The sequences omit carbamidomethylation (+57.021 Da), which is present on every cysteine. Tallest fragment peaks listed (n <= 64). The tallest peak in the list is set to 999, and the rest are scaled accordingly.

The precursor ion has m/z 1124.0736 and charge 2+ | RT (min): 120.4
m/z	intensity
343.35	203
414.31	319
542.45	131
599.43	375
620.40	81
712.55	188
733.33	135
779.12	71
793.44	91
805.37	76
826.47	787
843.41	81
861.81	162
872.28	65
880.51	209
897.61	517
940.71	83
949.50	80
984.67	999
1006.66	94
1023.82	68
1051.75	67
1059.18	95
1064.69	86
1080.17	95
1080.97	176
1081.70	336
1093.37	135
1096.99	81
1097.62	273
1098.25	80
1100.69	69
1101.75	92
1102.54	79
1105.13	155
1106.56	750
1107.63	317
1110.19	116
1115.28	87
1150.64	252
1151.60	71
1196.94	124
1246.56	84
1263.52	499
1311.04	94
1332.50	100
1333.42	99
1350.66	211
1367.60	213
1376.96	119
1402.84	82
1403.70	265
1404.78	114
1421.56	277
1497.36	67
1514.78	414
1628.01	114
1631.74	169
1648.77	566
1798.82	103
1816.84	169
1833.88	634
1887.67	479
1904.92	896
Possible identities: {"DFDEIIFGNVLSANLGQAPAR": "near certain, 99%"}
Modifications: none; Formula: C100H155N27O32; Theoretical neutral mass: 2246.1331 Da; Mass error: -0.2 ppm; Explained intensity: 66%; From protein: Acetyl-CoA acetyltransferase (ERG10, P41338); Precursor neutral mass: 2246.133 Da; Residues the ladder does not order: D1-I5, G8-N9, P19-R21
Peak annotations: 984.67 [y10] | 1904.92 [b18] | 826.47 [y8] | 1833.88 [b17] | 1648.77 [b15] | 897.61 [y9] | 1263.52 [b11] | 1514.78 [y15] | 599.43 [y6] | 414.31 [y4] | 1421.56 [b13] | 1097.62 [y11] | 1403.70 [b13-H2O] | 1150.64 [b10] | 1367.60 [y14] | 1350.66 [b12] | 880.51 [b7] | 343.35 [y3] | 712.55 [y7] | 1816.84 [b17-NH3] | 1631.74 [b15-NH3] | 733.33 [b6] | 542.45 [y5] | 1628.01 [y16] | 1115.28 [precursor-H2O 2+] | 1246.56 [b11-NH3] | 620.40 [b5] | 805.37 [y16-H2O 2+] | 1151.60 [b10 isotope] | 1051.75 [b9]

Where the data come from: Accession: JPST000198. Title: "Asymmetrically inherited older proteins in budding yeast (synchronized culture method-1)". Taxon: Saccharomyces cerevisiae. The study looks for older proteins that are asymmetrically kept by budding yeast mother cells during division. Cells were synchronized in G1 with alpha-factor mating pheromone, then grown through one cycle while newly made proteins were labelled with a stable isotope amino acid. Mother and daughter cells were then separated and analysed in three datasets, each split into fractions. The sample: material: daughter cells; treatment: alpha-factor synchronization; time: one cell cycle after G1 release; fraction: fraction 1. Enzyme used for proteolysis: trypsin. Data acquired on LTQ Orbitrap. MS2 resolution: low (0.5 m/z tolerance).